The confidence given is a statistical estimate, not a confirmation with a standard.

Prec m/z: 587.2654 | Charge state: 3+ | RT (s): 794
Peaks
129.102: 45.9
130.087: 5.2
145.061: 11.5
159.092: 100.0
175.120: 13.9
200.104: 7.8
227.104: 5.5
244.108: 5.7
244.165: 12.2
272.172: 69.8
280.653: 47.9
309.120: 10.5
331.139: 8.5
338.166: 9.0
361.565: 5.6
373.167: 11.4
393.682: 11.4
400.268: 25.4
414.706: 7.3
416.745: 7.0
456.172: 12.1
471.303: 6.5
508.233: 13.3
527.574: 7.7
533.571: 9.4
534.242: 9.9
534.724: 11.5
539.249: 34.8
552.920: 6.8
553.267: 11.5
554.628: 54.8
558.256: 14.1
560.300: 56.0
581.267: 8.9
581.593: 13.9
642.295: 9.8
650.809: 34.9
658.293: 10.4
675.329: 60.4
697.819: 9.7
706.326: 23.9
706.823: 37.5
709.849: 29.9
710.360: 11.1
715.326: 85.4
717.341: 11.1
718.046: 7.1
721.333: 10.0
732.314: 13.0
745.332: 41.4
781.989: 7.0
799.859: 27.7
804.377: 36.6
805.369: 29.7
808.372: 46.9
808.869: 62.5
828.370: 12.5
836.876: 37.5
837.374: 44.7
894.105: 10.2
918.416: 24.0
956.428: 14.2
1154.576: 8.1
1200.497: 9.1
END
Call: SGWEREPNEDC(+57.02)KPR
Certainty: 99%
Alternatives: n/a
PTMs: carbamidomethylation on C11
Formula: C72H110N24O26S
Monoisotopic mass: 1758.7744 Da
Share of listed intensity explained: 76%
Protein's organism: Homo sapiens
Neutral mass: 1758.774 Da
Residues the ladder does not order: R5-E6
Annotated peaks:
175.12: y1
272.17: y2
400.27: y3
560.30: y4
280.65: y4^2
675.33: y5
338.17: y5^2
804.38: y6
918.42: y7
508.23: y8^2
650.81: y10^2
715.33: y11^2
808.37: y12^2
539.25: y12^3
836.88: y13^2
558.26: y13^3
145.06: b2
331.14: b3
745.33: b6
373.17: b6^2
956.43: b8
1200.50: b10
658.29: y5-17
393.68: y6-18^2
642.30: y10-17^2
706.33: y11-18^2
706.82: y11-17^2
799.86: y12-17^2
828.37: y13-17^2
534.72: b9-17^2
581.27: precursor-18^3
581.59: precursor-17^3
227.10: internal EP
244.11: internal GW
456.17: internal PNED
159.09: imm. W
808.87: y12^2 iso1
837.37: y13^2 iso1

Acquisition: The specimen is from Homo sapiens. Fragmentation: HCD.